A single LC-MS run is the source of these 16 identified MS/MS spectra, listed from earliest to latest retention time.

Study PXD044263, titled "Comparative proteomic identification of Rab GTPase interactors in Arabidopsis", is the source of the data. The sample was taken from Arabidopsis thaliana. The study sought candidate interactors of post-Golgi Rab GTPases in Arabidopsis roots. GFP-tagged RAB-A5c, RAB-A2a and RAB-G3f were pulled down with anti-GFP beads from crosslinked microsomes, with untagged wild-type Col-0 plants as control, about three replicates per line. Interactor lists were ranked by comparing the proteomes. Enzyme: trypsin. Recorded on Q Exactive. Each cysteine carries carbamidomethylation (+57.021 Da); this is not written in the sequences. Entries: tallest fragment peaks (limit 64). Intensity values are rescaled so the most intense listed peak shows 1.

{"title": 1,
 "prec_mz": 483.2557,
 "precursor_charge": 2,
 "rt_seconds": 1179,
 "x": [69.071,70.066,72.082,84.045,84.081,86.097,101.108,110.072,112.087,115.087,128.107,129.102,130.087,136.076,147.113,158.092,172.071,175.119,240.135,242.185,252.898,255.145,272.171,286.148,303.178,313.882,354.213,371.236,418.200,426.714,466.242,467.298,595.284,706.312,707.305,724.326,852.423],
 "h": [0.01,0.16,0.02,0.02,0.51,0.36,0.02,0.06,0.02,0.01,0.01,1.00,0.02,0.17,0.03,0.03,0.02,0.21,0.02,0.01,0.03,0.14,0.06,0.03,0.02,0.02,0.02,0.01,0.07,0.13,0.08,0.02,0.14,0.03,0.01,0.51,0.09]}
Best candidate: IKEEYQR [strong]
Calculated monoisotopic mass: 964.4978 Da
Backbone bonds with an ion: 6 of 6
Peak annotations: 84.045: E-H2O immonium, 84.081: K-NH3 immonium, 86.097: L/I immonium, 101.108: K immonium, 112.087: R-NH3 immonium, 136.076: Y immonium, 158.092: y1-NH3+, 175.119: y1+, 242.185: b2+, 286.148: y2-NH3+, 303.178: y2+, 418.200: y6-NH3++, 426.714: y6++, 466.242: y3+, 595.284: y4+, 706.312: y5-H2O+, 707.305: y5-NH3+, 724.326: y5+, 852.423: y6+

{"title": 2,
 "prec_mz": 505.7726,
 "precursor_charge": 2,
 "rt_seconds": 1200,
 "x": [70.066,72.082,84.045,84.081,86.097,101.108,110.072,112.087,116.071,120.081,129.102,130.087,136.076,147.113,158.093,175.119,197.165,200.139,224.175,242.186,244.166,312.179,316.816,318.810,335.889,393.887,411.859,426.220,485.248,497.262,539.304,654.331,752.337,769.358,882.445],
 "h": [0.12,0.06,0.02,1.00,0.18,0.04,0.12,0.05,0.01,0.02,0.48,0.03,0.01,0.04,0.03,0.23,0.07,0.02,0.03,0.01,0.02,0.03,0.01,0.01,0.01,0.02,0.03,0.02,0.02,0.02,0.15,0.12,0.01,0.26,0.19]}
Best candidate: KLDDLNHR [very strong]
Calculated monoisotopic mass: 1009.5305 Da
Backbone bonds with an ion: 7 of 7
Peak annotations: 84.081: K-NH3 immonium, 86.097: L/I immonium, 101.108: a1+, 110.072: H immonium, 112.087: R-NH3 immonium, 158.093: y1-NH3+, 175.119: y1+, 224.175: b2-H2O+, 242.186: b2+, 312.179: y2+, 426.220: y3+, 497.262: parent-NH3++, 539.304: y4+, 654.331: y5+, 752.337: y6-NH3+, 769.358: y6+, 882.445: y7+

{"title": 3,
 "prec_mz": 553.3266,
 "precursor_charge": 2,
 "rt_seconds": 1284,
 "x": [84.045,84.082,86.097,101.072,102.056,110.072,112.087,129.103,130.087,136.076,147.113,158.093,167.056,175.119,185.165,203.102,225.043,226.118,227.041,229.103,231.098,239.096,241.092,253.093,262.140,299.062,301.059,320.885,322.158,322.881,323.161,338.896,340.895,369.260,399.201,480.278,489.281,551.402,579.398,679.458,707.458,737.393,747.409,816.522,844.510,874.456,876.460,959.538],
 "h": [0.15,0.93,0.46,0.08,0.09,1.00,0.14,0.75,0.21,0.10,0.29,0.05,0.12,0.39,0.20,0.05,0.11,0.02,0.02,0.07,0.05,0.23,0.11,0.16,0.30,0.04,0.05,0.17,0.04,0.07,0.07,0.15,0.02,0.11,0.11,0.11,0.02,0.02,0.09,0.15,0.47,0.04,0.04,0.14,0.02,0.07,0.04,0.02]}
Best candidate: VIRPLQHDK [very strong]
Calculated monoisotopic mass: 1104.6404 Da
Backbone bonds with an ion: 5 of 8
Peak annotations: 84.045: Q-NH3 immonium, 84.082: K-NH3 immonium, 86.097: L/I immonium, 101.072: Q immonium, 110.072: H immonium, 112.087: R-NH3 immonium, 129.103: y1-H2O+, 130.087: y1-NH3+, 147.113: y1+, 185.165: a2+, 253.093: internal-HD, 262.140: y2+, 369.260: b3+, 399.201: y3+, 480.278: b8++, 551.402: a5+, 579.398: b5+, 679.458: a6+, 707.458: b6+, 737.393: y6+, 816.522: a7+, 844.510: b7+, 876.460: y7-NH3+, 959.538: b8+

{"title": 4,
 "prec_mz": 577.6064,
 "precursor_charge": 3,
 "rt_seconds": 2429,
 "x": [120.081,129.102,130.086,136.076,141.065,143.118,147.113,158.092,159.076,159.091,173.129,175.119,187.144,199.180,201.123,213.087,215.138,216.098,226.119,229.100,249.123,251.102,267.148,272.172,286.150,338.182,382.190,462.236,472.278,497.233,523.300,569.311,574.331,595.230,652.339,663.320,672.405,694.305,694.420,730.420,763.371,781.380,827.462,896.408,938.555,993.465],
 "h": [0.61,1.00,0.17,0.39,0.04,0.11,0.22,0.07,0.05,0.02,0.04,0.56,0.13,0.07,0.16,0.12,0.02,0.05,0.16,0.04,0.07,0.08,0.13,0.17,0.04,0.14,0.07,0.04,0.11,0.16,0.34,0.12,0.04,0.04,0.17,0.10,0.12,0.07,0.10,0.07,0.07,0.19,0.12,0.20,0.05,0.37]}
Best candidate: ADKFFEPDEEGKYR [very strong]
Calculated monoisotopic mass: 1729.7948 Da
Backbone bonds with an ion: 8 of 13
Peak annotations: 120.081: F immonium, 136.076: Y immonium, 158.092: y1-NH3+, 159.076: a2+, 175.119: y1+, 213.087: internal-PD, 338.182: y2+, 382.190: y6-H2O++, 462.236: b4+, 497.233: y8++, 523.300: y4+, 652.339: y5+, 763.371: y6-H2O+, 781.380: y6+, 896.408: y7+, 993.465: y8+

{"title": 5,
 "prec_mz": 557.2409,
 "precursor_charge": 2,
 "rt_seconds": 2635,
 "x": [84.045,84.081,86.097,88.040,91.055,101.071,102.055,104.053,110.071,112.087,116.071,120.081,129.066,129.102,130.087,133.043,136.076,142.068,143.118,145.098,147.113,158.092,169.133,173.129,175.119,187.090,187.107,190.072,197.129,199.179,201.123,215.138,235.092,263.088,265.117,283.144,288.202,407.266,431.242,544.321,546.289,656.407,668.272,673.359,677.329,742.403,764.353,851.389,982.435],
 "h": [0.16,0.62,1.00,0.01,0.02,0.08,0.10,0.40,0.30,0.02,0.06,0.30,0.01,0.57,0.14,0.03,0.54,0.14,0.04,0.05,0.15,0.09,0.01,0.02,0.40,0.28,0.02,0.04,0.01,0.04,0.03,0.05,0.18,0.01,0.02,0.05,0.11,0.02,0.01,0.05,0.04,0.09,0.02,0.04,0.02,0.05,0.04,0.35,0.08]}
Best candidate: MMSSMEELR [very strong]
Calculated monoisotopic mass: 1112.4664 Da
Backbone bonds with an ion: 7 of 8
Peak annotations: 84.045: E-H2O immonium, 86.097: L/I immonium, 102.055: E immonium, 104.053: M immonium, 112.087: R-NH3 immonium, 158.092: y1-NH3+, 175.119: y1+, 235.092: a2+, 263.088: b2+, 288.202: y2+, 546.289: y4+, 677.329: y5+, 764.353: y6+, 851.389: y7+, 982.435: y8+

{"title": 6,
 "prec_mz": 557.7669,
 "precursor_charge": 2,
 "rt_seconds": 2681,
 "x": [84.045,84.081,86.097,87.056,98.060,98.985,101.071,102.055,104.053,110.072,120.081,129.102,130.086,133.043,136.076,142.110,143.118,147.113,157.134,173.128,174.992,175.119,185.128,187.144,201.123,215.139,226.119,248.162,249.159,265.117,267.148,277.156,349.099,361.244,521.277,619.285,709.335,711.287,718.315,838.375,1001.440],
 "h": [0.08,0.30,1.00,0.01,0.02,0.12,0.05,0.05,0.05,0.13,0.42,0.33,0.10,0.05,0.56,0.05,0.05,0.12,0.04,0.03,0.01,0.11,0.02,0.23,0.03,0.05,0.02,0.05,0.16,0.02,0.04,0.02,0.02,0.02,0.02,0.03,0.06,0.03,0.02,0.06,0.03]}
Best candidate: IYEGMCLTK [very strong]
Calculated monoisotopic mass: 1113.5199 Da
Backbone bonds with an ion: 7 of 8
Peak annotations: 84.045: E-H2O immonium, 84.081: K-NH3 immonium, 86.097: L/I immonium, 102.055: E immonium, 104.053: M immonium, 129.102: y1-H2O+, 130.086: y1-NH3+, 133.043: C(cam) immonium, 136.076: Y immonium, 147.113: y1+, 187.144: internal-LT-CO, 215.139: internal-LT, 248.162: y2+, 249.159: a2+, 277.156: b2+, 349.099: internal-GMC, 361.244: y3+, 521.277: y4+, 709.335: y6+, 838.375: y7+, 1001.440: y8+

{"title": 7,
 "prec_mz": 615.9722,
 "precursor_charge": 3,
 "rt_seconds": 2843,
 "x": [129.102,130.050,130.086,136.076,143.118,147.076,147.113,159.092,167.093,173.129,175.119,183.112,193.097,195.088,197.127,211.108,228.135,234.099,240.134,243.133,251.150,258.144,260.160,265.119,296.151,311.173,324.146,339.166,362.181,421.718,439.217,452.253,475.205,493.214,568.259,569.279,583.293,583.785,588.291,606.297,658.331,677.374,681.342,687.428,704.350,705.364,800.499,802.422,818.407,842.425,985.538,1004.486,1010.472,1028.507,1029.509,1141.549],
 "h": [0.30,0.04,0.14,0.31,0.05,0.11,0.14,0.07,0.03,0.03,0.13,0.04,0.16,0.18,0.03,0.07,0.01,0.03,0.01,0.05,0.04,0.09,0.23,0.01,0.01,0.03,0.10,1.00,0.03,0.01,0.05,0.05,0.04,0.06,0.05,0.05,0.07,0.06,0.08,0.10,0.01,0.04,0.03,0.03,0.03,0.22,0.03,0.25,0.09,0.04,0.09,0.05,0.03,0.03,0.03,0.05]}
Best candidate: HGGPGSIVHWHLEYEK [very strong]
Calculated monoisotopic mass: 1844.8958 Da
Backbone bonds with an ion: 10 of 15
Peak annotations: 129.102: y1-H2O+, 130.086: y1-NH3+, 136.076: Y immonium, 147.113: y1+, 159.092: W immonium, 167.093: a2+, 195.088: b2+, 211.108: y3-H2O++, 234.099: b3-H2O+, 258.144: y2-H2O+, 421.718: b9++, 439.217: y3+, 475.205: b6-H2O+, 493.214: b6+, 568.259: y4+, 583.293: b11++, 588.291: b7-H2O+, 606.297: b7+, 677.374: a8+, 681.342: y5+, 704.350: b13++, 705.364: b8+, 818.407: y6+, 842.425: b9+, 1004.486: y7+, 1028.507: b10+, 1029.509: b10+ isotope, 1141.549: y8+

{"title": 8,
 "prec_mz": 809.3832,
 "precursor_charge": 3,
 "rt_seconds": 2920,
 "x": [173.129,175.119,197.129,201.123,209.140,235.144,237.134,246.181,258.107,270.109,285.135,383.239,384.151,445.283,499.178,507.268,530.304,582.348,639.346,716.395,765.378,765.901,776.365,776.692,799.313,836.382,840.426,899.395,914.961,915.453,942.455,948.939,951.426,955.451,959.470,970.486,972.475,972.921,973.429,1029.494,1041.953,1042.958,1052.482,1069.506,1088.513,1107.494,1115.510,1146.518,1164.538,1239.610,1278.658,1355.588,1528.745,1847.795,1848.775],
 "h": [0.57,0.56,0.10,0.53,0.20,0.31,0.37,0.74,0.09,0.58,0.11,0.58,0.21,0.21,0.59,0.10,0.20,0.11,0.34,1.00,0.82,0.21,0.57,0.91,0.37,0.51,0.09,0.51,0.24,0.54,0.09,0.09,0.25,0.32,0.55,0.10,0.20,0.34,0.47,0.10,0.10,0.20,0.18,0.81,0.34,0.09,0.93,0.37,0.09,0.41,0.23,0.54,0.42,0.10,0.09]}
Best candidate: VPGDNDSNVSYSQDRYVFHVK [very strong]
Calculated monoisotopic mass: 2425.1299 Da
Backbone bonds with an ion: 12 of 20
Peak annotations: 197.129: b2+, 246.181: y2+, 270.109: internal-PGD, 383.239: y3+, 384.151: internal-PGDN, 499.178: internal-PGDND, 530.304: y4+, 776.365: y20+++, 799.313: b8+, 899.395: b16++, 914.961: y15++, 948.939: b17++, 972.475: y16++, 1029.494: y17++, 1115.510: y19++, 1278.658: y10+, 1528.745: y12+

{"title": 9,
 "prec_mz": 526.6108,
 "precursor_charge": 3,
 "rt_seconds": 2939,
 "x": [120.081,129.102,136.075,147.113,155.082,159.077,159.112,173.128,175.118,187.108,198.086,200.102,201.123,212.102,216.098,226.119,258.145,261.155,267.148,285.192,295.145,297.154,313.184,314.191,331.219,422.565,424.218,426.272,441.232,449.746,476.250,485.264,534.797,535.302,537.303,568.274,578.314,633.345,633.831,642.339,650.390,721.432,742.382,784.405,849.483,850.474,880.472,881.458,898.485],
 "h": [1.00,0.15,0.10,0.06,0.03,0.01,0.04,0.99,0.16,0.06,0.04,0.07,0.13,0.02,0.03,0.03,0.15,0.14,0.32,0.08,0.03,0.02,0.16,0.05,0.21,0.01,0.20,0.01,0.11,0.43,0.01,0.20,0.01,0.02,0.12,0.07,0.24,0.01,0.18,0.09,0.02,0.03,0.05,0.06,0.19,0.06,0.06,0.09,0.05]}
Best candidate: FFQSVAPGGLAGDRR [very strong]
Calculated monoisotopic mass: 1576.8110 Da
Backbone bonds with an ion: 7 of 14
Peak annotations: 120.081: F immonium, 155.082: internal-PG, 159.112: internal-SV-CO, 175.118: y1+, 187.108: internal-SV, 198.086: internal-QS-H2O, 212.102: internal-PGG, 216.098: internal-QS, 226.119: internal-APG, 267.148: a2+, 295.145: b2+, 314.191: y2-NH3+, 331.219: y2+, 441.232: y9-NH3++, 449.746: y9++, 485.264: y10++, 534.797: y11++, 535.302: y11++ isotope, 578.314: y12++, 633.345: y13-H2O++, 633.831: y13-NH3++, 642.339: y13++, 784.405: y8-NH3+, 880.472: y9-H2O+, 881.458: y9-NH3+, 898.485: y9+
Probably co-isolated: SLGAAIIYNK [z=2] - 147.113: y1+, 201.123: b2+, 258.145: b3+, 261.155: y2+, 424.218: y3+, 537.303: y4+, 650.390: y5+, 849.483: y8+

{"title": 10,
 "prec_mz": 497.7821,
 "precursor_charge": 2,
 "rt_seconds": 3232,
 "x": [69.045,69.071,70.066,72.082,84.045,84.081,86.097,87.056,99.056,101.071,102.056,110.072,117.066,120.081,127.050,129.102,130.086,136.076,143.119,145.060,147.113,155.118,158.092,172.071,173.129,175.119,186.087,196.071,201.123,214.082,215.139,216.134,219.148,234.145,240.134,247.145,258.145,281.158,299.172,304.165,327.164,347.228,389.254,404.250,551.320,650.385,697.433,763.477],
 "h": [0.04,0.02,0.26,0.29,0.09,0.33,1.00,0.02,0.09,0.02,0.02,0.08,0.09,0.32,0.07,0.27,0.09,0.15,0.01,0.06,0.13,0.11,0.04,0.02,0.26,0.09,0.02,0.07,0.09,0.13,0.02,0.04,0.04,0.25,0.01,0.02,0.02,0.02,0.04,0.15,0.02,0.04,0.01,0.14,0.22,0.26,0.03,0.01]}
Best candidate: GSSIVFGLSK [very strong]
Calculated monoisotopic mass: 993.5495 Da
Backbone bonds with an ion: 8 of 9
Peak annotations: 72.082: V immonium, 84.081: K-NH3 immonium, 86.097: L/I immonium, 117.066: a2+, 120.081: F immonium, 127.050: b2-H2O+, 129.102: y1-H2O+, 130.086: y1-NH3+, 145.060: b2+, 147.113: y1+, 173.129: internal-SI-CO, 201.123: internal-SI, 214.082: b3-H2O+, 216.134: y2-H2O+, 219.148: internal-VF-CO, 234.145: y2+, 240.134: internal-GLS-H2O, 247.145: internal-VF, 258.145: internal-GLS, 304.165: internal-VFG, 327.164: b4-H2O+, 347.228: y3+, 404.250: y4+, 551.320: y5+, 650.385: y6+, 763.477: y7+

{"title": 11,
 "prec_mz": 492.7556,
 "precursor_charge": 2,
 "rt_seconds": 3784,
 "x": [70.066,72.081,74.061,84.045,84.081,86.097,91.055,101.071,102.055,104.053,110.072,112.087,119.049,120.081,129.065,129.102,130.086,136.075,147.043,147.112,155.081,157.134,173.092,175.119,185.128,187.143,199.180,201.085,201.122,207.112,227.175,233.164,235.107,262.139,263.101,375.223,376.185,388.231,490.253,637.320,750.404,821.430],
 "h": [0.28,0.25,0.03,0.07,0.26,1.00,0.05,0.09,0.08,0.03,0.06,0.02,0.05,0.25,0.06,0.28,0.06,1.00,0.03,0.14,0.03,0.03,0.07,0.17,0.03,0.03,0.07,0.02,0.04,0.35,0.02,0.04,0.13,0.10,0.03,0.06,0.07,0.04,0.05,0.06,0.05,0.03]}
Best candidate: YALFDLDK [very strong]
Calculated monoisotopic mass: 983.4964 Da
Backbone bonds with an ion: 7 of 7
Peak annotations: 84.081: K-NH3 immonium, 86.097: L/I immonium, 120.081: F immonium, 129.102: y1-H2O+, 130.086: y1-NH3+, 136.075: Y immonium, 147.112: y1+, 157.134: internal-AL-CO, 185.128: internal-AL, 207.112: a2+, 235.107: b2+, 262.139: y2+, 263.101: internal-FD, 375.223: y3+, 376.185: internal-LFD, 490.253: y4+, 637.320: y5+, 750.404: y6+, 821.430: y7+

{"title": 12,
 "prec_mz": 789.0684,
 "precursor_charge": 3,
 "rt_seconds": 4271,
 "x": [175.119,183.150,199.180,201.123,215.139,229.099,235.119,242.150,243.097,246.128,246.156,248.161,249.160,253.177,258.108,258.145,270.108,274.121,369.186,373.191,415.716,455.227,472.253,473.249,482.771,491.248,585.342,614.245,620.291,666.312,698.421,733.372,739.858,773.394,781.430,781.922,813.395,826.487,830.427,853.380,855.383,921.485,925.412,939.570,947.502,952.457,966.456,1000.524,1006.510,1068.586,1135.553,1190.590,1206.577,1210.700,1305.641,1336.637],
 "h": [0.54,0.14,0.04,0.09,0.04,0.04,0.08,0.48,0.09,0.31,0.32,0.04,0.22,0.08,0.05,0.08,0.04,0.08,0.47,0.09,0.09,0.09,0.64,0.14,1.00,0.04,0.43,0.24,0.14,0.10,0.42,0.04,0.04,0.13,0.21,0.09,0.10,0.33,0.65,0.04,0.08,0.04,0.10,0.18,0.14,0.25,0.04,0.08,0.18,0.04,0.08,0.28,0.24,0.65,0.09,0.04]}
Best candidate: IQVDEVEPDGSQELQILPEAR [very strong]
Calculated monoisotopic mass: 2364.1809 Da
Backbone bonds with an ion: 10 of 20
Peak annotations: 175.119: y1+, 242.150: b2+, 246.156: y2+, 270.108: internal-PDG, 455.227: y4-NH3+, 472.253: y4+, 585.342: y5+, 614.245: internal-PDGSQE, 698.421: y6+, 813.395: b7+, 826.487: y7+, 939.570: y8+, 1068.586: y9+

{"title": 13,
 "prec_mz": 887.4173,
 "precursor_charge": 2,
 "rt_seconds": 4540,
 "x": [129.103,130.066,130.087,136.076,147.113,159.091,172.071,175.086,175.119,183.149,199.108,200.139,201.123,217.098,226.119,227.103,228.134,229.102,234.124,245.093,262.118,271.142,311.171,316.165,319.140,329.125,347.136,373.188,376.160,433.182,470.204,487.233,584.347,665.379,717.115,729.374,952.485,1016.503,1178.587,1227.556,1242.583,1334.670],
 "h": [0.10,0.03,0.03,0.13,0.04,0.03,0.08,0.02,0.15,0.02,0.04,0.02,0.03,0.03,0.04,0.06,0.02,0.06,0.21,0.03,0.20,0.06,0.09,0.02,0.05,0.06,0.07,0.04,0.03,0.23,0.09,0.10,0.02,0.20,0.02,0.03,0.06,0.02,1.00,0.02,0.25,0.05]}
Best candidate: NFNGVPETADM(ox)FFLR [very strong]
Calculated monoisotopic mass: 1772.8192 Da
Backbone bonds with an ion: 6 of 14
Peak annotations: 175.119: y1+, 234.124: a2+, 245.093: b2-NH3+, 262.118: b2+, 271.142: internal-NGV, 319.140: internal-FNG, 376.160: b3+, 433.182: b4+, 665.379: y5-CH4SO+, 729.374: y5+, 952.485: y8-CH4SO+, 1178.587: y10-CH4SO+, 1242.583: y10+, 1334.670: y12-CH4SO+

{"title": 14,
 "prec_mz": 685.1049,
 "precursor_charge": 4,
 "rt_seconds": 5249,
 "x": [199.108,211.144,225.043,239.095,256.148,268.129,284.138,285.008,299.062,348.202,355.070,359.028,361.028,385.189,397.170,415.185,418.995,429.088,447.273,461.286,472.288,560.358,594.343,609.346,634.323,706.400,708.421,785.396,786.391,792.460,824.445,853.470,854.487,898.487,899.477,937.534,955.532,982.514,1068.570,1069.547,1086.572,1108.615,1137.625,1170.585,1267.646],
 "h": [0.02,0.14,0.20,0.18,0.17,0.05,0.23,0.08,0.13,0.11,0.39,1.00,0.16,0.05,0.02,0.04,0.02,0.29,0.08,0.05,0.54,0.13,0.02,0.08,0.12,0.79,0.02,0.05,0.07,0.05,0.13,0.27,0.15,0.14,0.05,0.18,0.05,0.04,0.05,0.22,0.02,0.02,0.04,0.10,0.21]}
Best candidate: IPIHVFFTMPWTPTSEFPHPLSR [very strong]
Calculated monoisotopic mass: 2736.3886 Da
Backbone bonds with an ion: 14 of 22
Peak annotations: 199.108: internal-TP, 211.144: b2+, 284.138: internal-PW, 348.202: internal-PIH, 385.189: internal-PWT, 415.185: internal-PTSE, 447.273: internal-PIHV, 461.286: b4+, 472.288: y4+, 560.358: b5+, 594.343: internal-PIHVF, 609.346: y5+, 634.323: y11++, 706.400: y6+, 853.470: y7+, 854.487: b7+, 937.534: b8-H2O+, 955.532: b8+, 982.514: y8+, 1068.570: b9-H2O+, 1069.547: y9+, 1086.572: b9+, 1170.585: y10+, 1267.646: y11+

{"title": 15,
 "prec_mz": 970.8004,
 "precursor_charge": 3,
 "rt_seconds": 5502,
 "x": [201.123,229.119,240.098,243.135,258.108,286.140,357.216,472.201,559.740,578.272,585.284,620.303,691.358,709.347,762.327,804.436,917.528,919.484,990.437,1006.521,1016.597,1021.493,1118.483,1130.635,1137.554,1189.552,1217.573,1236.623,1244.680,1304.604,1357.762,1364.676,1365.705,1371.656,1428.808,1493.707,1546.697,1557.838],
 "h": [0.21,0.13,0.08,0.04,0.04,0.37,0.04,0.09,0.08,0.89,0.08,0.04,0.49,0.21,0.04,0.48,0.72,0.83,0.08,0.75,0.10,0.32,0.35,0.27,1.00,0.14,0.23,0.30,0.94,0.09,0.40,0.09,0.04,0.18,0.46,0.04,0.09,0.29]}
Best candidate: LDFRDDNNQVSLEQVMSPIMQQFR [very strong]
Calculated monoisotopic mass: 2909.3800 Da
Backbone bonds with an ion: 13 of 23
Peak annotations: 201.123: a2+, 229.119: b2+, 240.098: internal-EQ-H2O, 243.135: internal-LE, 258.108: internal-EQ, 559.740: b9++, 709.347: y5+, 762.327: b6+, 919.484: y7+, 990.437: b8+, 1006.521: y8+, 1118.483: b9+, 1137.554: y9+, 1189.552: a10+, 1217.573: b10+, 1236.623: y10+, 1304.604: b11+, 1364.676: y11+, 1493.707: y12+, 1546.697: b13+

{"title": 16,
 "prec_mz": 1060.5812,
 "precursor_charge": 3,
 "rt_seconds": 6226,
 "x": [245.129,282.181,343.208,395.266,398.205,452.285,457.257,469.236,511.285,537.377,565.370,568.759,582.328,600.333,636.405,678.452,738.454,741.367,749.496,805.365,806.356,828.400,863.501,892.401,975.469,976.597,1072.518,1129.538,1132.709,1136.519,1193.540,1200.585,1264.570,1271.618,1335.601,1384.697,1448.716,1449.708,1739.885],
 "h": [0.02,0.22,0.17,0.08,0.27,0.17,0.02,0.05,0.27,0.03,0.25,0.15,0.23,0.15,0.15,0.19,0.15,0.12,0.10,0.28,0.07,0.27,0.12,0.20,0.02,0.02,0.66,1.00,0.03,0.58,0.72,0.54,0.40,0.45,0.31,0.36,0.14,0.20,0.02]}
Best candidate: GSLGTIAPLAIGLIVGANILAAGPFSGGSM(ox)NPAR [strong]
Calculated monoisotopic mass: 3178.7173 Da
Backbone bonds with an ion: 10 of 33
Peak annotations: 245.129: internal-PF, 282.181: internal-IAP, 343.208: y3+, 395.266: internal-IAPL, 398.205: b5-H2O+, 452.285: internal-PLAIG, 457.257: y4+, 511.285: b6-H2O+, 565.370: internal-PLAIGL, 568.759: y11++, 582.328: b7-H2O+, 600.333: b7+, 741.367: y8-CH4SO+, 805.365: y8+, 828.400: y9-CH4SO+, 863.501: b10-H2O+, 892.401: y9+, 975.469: y10-CH4SO+, 976.597: b11-H2O+, 1072.518: y11-CH4SO+, 1129.538: y12-CH4SO+, 1136.519: y11+, 1193.540: y12+, 1200.585: y13-CH4SO+, 1264.570: y13+, 1271.618: y14-CH4SO+, 1335.601: y14+, 1384.697: y15-CH4SO+, 1448.716: y15+, 1449.708: y15+ isotope, 1739.885: y19-CH4SO+